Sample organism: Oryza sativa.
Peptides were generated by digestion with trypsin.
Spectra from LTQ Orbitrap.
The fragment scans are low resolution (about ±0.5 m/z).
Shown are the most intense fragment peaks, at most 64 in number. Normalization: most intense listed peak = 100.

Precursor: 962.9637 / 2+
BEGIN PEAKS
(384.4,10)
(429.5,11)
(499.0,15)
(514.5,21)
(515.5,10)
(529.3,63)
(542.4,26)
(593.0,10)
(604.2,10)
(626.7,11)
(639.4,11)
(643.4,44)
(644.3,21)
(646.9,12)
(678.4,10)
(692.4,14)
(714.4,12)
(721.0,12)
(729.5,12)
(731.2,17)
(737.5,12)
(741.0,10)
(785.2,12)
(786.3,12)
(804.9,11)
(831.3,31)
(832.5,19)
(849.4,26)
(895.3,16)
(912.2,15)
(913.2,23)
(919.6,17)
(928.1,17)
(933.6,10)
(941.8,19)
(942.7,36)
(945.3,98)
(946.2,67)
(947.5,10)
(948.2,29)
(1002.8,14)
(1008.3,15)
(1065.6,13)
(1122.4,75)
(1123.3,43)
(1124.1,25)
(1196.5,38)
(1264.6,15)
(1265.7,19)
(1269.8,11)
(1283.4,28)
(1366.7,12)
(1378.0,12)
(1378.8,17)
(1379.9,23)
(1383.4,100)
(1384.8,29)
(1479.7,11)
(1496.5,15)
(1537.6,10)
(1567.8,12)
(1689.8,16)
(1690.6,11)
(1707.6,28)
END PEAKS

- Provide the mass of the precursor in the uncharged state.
  Subtract 1.00728 from the m/z and multiply the result by 2: 1923.913 Da.

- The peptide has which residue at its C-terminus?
  K, that is, lysine.

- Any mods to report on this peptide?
  No.

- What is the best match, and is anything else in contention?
  LEDAINFYQTSNPDVAK
Probability: 0.99

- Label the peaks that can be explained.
  529.3: y5, 643.4: y6 +N, 831.3: y8 +TS, 1122.4: y10 +YQ, 1383.4: y12 +NF, 692.4: y12^2, 1496.5: y13 +I, 1567.8: y14 +A, 542.4: b5, 1707.6: b15, 1479.7: y13-NH3, 639.4: b6-NH3, 785.2: b7-H2O, 1264.6: b11-H2O, 1689.8: b15-H2O, 644.3: y6 isotope, 1123.3: y10 isotope